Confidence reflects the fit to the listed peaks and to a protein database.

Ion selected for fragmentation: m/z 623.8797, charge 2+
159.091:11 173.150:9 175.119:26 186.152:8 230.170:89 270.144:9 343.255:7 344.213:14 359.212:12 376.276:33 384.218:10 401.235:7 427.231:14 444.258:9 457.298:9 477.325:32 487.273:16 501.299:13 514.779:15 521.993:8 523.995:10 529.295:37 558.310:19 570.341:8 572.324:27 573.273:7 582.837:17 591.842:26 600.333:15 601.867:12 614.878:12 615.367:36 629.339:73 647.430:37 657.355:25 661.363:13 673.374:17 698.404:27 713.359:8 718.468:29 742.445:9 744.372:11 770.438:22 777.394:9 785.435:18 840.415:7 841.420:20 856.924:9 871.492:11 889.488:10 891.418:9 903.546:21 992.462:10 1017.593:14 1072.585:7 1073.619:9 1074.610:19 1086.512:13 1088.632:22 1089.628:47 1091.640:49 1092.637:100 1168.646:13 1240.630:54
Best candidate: [+229.1629]-NGQAGITK[+229.1629]
Match confidence: almost certain
Molecular formula: C48[13C]8H97N13[15N]2O16 | Error: +0.1 ppm | Matched intensity: 34% | Backbone bonds with an ion: 7 of 7 | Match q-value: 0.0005 | Residues the ladder does not order: none
Marked peaks:
  230.17 cleaved tag
  344.21 b_1
  376.28 y_1
  401.24 b_2
  477.33 y_2
  501.30 a_3
  529.30 b_3
  600.33 b_4
  614.88 prec-H2O²⁺
  615.37 prec-NH3²⁺
  647.43 y_4
  657.36 b_5
  718.47 y_5
  742.45 a_6
  770.44 b_6
  871.49 b_7
  903.55 y_7

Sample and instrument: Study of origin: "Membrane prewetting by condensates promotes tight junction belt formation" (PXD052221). Sample origin: Canis lupus familiaris. The sample: strain: MDCK-II. Protein cleavage by trypsin. Which instrument? Orbitrap Fusion Lumos.